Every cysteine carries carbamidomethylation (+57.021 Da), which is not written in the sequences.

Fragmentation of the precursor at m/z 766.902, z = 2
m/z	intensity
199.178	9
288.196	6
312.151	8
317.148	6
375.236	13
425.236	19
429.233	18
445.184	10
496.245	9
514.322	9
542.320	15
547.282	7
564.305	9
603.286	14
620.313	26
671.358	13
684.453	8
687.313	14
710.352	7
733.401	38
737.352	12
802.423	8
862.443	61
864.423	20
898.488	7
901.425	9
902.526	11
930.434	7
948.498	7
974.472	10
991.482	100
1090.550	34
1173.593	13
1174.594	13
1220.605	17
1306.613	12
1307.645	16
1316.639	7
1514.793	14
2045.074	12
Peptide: LLSEVEELNMSLR
Confidence: 0.99
Monoisotopic mass: 1531.7916 Da
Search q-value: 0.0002
Protein match: Tektin-4 (Tekt4, Q149S1)
Protein positions: 377-389
Protein's organism: Mus musculus
Observed mass: 1531.789 Da
Order not shown by the fragments: S3-E4, N9-M10, L12-R13
Fragment annotation: 199.178: a2; 288.196: y2; 375.236: y3; 425.236: b4-H2O; 429.233: int. LSEV; 496.245: y8++; 514.322: a5; 542.320: b5; 603.286: y5-NH3; 620.313: y5; 671.358: b6; 710.352: y12++; 733.401: y6; 862.443: y7; 974.472: y8-NH3; 991.482: y8; 1090.550: y9; 1306.613: y11

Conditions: Biological source: Mus musculus. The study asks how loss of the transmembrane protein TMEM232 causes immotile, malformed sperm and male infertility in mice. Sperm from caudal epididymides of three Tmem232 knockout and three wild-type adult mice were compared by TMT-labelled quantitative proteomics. The proteins were cleaved with trypsin. Spectra from timsTOF Pro. Peaks come from MaxQuant's processed lists, in which most multiply charged fragments are given as 1+.